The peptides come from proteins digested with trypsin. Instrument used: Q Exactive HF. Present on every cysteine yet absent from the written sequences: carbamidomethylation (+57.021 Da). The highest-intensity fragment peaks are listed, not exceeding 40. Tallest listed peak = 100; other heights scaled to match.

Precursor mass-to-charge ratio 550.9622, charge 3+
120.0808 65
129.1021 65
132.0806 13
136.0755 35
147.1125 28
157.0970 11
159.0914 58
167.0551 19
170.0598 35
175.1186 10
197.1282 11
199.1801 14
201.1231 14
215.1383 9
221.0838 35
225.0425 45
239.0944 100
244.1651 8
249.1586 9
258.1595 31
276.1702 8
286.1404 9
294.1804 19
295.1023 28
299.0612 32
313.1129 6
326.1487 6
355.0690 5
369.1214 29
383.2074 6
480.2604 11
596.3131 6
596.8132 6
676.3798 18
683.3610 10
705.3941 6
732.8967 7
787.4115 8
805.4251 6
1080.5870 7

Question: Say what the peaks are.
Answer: 147.1125: y1, 294.1804: y2, 480.2604: y3, 676.3798: y5, 805.4251: y6, 1080.5870: y8, 683.3610: y11++, 732.8967: y12++, 129.1021: y1-H2O, 276.1702: y2-H2O, 787.4115: y6-H2O, 596.3131: y9-H2O++, 258.1595: a2, 286.1404: internal-GVE, 383.2074: internal-PVW, 120.0808: F immonium, 159.0914: W immonium, 596.8132: y9-H2O++ M+1

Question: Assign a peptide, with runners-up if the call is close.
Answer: WVGVEFKEPVWFK
Assignment confidence: very high, 99%

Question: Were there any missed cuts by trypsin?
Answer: 1, located after K7.

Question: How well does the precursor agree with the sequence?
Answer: The error is +2.5 ppm, given a calculated m/z of 550.9608.

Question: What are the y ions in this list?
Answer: y1, y2, y3, y5, y6, y8, y11 and y12.

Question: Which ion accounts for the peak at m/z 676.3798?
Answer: The signal at m/z 676.3798 is annotated y5: the last 5 residues (PVWFK), charge 1+.